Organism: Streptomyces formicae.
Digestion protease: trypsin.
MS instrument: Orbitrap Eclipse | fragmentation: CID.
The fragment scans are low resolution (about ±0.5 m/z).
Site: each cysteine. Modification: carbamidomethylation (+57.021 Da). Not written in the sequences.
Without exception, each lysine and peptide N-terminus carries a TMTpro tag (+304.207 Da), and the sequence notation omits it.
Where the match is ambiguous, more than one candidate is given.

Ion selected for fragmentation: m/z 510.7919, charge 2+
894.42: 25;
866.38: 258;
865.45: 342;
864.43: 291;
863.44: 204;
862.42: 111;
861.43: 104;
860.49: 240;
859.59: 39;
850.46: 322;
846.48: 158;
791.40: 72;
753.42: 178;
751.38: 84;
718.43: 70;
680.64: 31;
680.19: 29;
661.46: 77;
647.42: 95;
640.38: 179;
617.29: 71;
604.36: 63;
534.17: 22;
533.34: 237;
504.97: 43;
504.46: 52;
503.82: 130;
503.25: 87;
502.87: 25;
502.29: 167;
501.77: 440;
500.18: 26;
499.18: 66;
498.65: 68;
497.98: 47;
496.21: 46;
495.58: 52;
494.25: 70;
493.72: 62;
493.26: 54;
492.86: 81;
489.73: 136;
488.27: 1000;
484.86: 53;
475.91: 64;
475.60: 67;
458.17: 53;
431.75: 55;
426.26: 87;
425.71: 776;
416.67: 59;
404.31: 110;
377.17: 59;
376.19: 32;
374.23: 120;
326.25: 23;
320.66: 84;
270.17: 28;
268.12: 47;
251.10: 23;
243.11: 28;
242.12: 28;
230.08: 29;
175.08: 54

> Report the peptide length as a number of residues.
7 amino acid residues.

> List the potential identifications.
1. VEAGGQR - very strong

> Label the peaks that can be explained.
y5 = 488.27 | precursor-H2O^2+ = 501.77 | b2 = 533.34 | b6 = 846.48 | b1 = 404.31 | b4 = 661.46 | y6 = 617.29 | b5 = 718.43 | b3 = 604.36 | y1 = 175.08 | a1 = 376.19 | b2 13C = 534.17